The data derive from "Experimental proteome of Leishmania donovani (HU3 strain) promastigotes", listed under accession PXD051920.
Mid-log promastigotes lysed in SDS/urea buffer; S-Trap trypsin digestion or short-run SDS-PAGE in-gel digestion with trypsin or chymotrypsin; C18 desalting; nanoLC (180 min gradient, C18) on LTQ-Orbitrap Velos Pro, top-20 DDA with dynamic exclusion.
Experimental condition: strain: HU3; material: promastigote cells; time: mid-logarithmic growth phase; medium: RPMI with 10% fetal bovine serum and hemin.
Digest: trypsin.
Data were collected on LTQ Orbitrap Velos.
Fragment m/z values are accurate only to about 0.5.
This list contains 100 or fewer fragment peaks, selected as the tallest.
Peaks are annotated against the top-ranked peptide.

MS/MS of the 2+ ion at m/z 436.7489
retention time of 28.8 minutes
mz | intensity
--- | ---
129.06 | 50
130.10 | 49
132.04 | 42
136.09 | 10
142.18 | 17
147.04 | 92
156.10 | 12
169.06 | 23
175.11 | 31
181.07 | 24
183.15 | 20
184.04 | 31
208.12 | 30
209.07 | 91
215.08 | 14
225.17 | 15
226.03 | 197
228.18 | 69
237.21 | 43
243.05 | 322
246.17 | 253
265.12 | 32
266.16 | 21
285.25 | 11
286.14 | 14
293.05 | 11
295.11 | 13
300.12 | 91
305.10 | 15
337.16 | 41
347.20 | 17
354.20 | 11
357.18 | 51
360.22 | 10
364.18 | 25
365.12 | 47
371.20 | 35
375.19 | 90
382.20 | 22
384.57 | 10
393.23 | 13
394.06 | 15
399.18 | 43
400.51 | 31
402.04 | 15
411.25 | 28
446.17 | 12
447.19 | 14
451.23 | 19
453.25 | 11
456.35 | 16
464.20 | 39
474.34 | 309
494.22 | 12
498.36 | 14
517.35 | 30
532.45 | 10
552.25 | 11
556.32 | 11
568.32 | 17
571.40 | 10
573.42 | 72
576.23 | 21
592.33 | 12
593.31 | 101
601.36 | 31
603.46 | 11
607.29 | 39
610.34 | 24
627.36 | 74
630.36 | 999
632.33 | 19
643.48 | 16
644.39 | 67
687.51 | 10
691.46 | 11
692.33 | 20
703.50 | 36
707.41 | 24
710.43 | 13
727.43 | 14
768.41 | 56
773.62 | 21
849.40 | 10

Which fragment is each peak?
y1 +K = 147.04, y2 +V = 246.17, y3 +E = 375.19, y4 +V = 474.34, y5 +V = 573.42, y6 +G = 630.36, b2 +NQ = 243.05, b3 +G = 300.12, b4 +V = 399.18, b6 +VE = 627.36, y1-H2O = 129.06, y2-H2O = 228.18, y3-H2O = 357.18, b2-NH3 = 226.03, b4-NH3 = 382.20, b6-NH3 = 610.34

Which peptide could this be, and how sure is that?
#1 NQGVVEVK: 0.99

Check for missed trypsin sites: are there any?
Zero missed sites.

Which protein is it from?
Alba family protein (CGC20_17395, A0A3Q8I9F4), residues 58 to 65.

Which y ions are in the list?
y1, y2, y3, y4, y5 and y6.